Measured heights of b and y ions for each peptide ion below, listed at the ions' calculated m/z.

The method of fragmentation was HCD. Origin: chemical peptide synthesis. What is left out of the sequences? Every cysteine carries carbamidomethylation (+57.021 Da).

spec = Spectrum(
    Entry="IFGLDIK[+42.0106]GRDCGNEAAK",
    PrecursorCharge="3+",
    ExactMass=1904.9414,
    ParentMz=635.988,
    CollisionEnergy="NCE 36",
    mz=[147.113,218.150,261.160,289.187,318.181,624.294,680.836,738.349,749.325,794.891,823.402,896.936,1077.474,1247.580],
    int=[67.0,38.0,35.0,25.0,26.0,22.0,39.0,38.0,14.0,7.0,100.0,39.0,18.0,12.0],
    annotation=["y(1)","y(2)","b(2)","y(3)","b(3)","y(11)^2","y(12)^2","y(13)^2","y(7)","y(14)^2","y(15)^2","y(16)^2","y(10)","y(11)"]
)

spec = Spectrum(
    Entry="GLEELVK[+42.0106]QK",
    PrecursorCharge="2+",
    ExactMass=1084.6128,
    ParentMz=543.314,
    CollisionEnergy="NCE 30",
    mz=[147.113,171.113,272.676,275.171,300.155,329.218,429.198,445.277,458.261,470.261,514.803,542.282,544.345,641.350,657.429,786.472,915.515],
    int=[24.0,78.0,1.0,19.0,27.0,9.0,19.0,100.0,7.0,1.0,2.0,14.0,94.0,7.0,74.0,86.0,82.0],
    annotation=["y(1)","b(2)","y(4)^2","y(2)","b(3)","y(5)^2","b(4)","y(3)","y(7)^2","b(8)^2","y(8)^2","b(5)","y(4)","b(6)","y(5)","y(6)","y(7)"]
)

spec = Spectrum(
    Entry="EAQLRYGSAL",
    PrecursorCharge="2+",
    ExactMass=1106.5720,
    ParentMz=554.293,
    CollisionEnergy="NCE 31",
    mz=[132.102,203.139,329.146,598.331,666.357,779.441,818.416,905.448,907.500,976.485,978.537],
    int=[98.0,48.0,15.0,13.0,83.0,100.0,17.0,41.0,62.0,54.0,10.0],
    annotation=["y(1)","y(2)","b(3)","b(5)","y(6)","y(7)","b(7)","b(8)","y(8)","b(9)","y(9)"]
)

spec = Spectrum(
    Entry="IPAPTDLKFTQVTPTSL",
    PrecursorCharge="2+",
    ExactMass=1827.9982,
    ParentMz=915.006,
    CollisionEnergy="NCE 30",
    mz=[132.102,211.144,219.134,282.181,320.182,379.234,417.234,480.282,518.282,595.309,606.835,656.369,706.893,708.393,745.409,755.419,774.419,805.943,809.938,836.488,846.457,849.459,858.464,983.556,1084.604,1121.620,1212.662,1234.704,1311.731,1412.778,1547.832,1618.869,1715.921],
    int=[1.0,19.0,8.0,16.0,8.0,1.0,100.0,1.0,26.0,12.0,2.0,4.0,8.0,7.0,2.0,5.0,5.0,5.0,2.0,6.0,1.0,5.0,7.0,4.0,5.0,3.0,7.0,4.0,16.0,32.0,8.0,5.0,1.0],
    annotation=["y(1)","b(2)","y(2)","b(3)","y(3)","b(4)","y(4)","b(5)","y(5)","b(6)","b(11)^2","b(12)^2","b(13)^2","b(7)","y(7)","b(14)^2","y(14)^2","b(15)^2","y(15)^2","b(8)","y(8)","b(16)^2","y(16)^2","b(9)","b(10)","y(10)","b(11)","y(11)","b(12)","b(13)","y(14)","y(15)","y(16)"]
)

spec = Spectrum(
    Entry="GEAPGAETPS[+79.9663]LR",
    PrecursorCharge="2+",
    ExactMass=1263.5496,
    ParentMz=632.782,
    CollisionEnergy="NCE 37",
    mz=[175.119,187.071,258.108,288.203,355.161,1007.456],
    int=[57.0,100.0,24.0,27.0,34.0,9.0],
    annotation=["y(1)","b(2)","b(3)","y(2)","b(4)","y(9)"]
)

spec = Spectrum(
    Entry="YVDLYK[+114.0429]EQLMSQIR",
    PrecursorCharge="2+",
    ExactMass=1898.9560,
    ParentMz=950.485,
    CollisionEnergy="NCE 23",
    mz=[175.119,263.139,288.203,378.166,416.262,491.250,503.294,623.832,634.334,654.313,705.364,747.418,761.906,819.419,875.477,896.451,1004.519,1025.494,1153.552,1246.657,1266.636,1397.677,1409.721,1484.709,1522.805,1637.832,1725.852],
    int=[32.0,11.0,20.0,32.0,16.0,31.0,74.0,7.0,63.0,24.0,24.0,39.0,51.0,100.0,55.0,45.0,95.0,22.0,22.0,69.0,30.0,33.0,46.0,6.0,7.0,7.0,8.0],
    annotation=["y(1)","b(2)","y(2)","b(3)","y(3)","b(4)","y(4)","y(9)^2","y(5)","b(5)","y(10)^2","y(6)","y(11)^2","y(12)^2","y(7)","b(6)","y(8)","b(7)","b(8)","y(9)","b(9)","b(10)","y(10)","b(11)","y(11)","y(12)","b(13)"]
)

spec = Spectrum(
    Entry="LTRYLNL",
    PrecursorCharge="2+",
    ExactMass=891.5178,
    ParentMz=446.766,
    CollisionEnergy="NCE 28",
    mz=[132.102,215.139,246.145,324.197,371.240,381.219,534.303,647.388,678.393,761.430,779.441],
    int=[47.7,9.2,33.8,4.6,10.8,27.7,15.4,69.2,21.5,100.0,32.3],
    annotation=["y(1)","b(2)","y(2)","b(5)^2","b(3)","b(6)^2","b(4)","b(5)","y(5)","b(6)","y(6)"]
)

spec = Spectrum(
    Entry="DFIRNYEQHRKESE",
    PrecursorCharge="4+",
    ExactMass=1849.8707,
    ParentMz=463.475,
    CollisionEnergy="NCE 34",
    mz=[148.060,263.103,324.669,393.199,402.523,457.228,492.230,492.571,521.749,530.266,532.288,579.289,603.281,646.331,648.331,660.302,785.390,913.449],
    int=[15.0,5.0,2.0,5.0,2.0,7.0,2.0,22.0,8.0,100.0,2.0,14.0,5.0,3.0,8.0,4.0,6.0,1.0],
    annotation=["y(1)","b(2)","y(5)^2","y(6)^2","y(9)^3","y(7)^2","y(4)","y(11)^3","y(8)^2","y(12)^3","b(4)","y(13)^3","y(9)^2","b(5)","y(5)","y(10)^2","y(6)","y(7)"]
)